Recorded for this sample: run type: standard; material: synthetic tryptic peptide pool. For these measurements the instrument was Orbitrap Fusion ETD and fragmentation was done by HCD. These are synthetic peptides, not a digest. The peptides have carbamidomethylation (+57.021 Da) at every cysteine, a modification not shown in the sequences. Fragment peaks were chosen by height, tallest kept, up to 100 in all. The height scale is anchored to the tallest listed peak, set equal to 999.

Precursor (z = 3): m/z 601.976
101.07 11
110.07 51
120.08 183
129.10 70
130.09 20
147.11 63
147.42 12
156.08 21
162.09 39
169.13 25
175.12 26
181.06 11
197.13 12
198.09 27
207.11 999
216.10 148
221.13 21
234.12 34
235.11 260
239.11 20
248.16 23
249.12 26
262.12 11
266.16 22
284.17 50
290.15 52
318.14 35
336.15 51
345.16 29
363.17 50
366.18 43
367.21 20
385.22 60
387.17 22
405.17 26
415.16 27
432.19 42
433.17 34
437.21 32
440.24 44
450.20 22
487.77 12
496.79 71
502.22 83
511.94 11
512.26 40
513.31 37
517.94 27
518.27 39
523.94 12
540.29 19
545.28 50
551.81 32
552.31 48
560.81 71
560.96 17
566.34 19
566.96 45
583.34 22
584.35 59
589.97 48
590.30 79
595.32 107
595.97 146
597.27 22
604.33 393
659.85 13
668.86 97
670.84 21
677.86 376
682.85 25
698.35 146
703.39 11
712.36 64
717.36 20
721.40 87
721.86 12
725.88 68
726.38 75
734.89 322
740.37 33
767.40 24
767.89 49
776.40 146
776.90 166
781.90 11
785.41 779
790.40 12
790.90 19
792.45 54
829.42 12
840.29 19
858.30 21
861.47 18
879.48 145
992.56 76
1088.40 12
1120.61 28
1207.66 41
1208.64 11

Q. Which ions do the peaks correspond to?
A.
207.11	a2
785.41	y14^2+
604.33	y11^2+
677.86	y12^2+
734.89	y13^2+
235.11	b2
120.08	immonium F
776.90	y14-NH3^2+
216.10	internal TN
595.97	prec-H2O^3+
776.40	y14-H2O^2+
879.48	y8
595.32	y11-H2O^2+
668.86	y12-H2O^2+
992.56	y9
726.38	y13-NH3^2+
496.79	y9^2+
560.81	y10^2+
129.10	y1-H2O
725.88	y13-H2O^2+
147.11	y1
385.22	y3
584.35	y5
792.45	y7
336.15	b3
110.07	immonium H
284.17	y2
363.17	internal FTN
440.24	y8^2+
432.19	b4-H2O
1207.66	y11
513.31	y4
318.14	b3-H2O
433.17	b4-NH3
234.12	internal NF-CO
551.81	y10-H2O^2+
345.16	internal FTN-H2O
1120.61	y10
198.09	internal TN-H2O
249.12	internal FT
266.16	y2-H2O
450.20	b4
597.27	b5
221.13	internal FT-CO
367.21	y3-H2O
130.09	y1-NH3
239.11	internal TH
566.34	y5-H2O
861.47	y8-H2O
523.94	y14^3+
487.77	y9-H2O^2+
262.12	internal NF
101.07	immonium Q

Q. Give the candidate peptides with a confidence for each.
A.
  SFTNFSQLSAHAKTHK	confident